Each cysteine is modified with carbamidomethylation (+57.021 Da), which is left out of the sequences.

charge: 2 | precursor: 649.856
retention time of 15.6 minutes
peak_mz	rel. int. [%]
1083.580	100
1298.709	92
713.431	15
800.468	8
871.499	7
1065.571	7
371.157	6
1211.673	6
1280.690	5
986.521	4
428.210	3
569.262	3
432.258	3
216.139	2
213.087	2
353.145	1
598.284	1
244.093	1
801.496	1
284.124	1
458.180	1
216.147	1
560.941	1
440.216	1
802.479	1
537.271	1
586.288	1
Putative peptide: SKPDASPAIGTVR
How sure: confident, 99%
Modifications: none
Elemental formula: C55H95N17O19
Monoisotopic mass: 1297.6990 Da
From protein: Beta-ketoacyl synthase (BruAb1_0865, Q57DQ3)
Taxon: Brucella abortus
Residues whose order the peaks leave open: P7-I9, G10-R13
Ion assignments:
  432.258 y(4)
  713.431 y(7)
  800.468 y(8)
  871.499 y(9)
  986.521 y(10)
  1083.580 y(11)
  1211.673 y(12)
  428.210 b(4)
  586.288 b(6)
  1065.571 y(11)-H2O
  569.262 b(6)-NH3
  1298.709 precursor
  213.087 internal-PD
  284.124 internal-PDA
  371.157 internal-PDAS

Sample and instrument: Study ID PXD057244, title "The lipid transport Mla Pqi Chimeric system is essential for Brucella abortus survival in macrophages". The sample originates from Brucella abortus. Conditions of this sample: material: cell lysate; extract: Strep-tag affinity pull-down of MpcA (MagStrep XT beads). For digestion, trypsin was used. Which instrument? timsTOF Pro.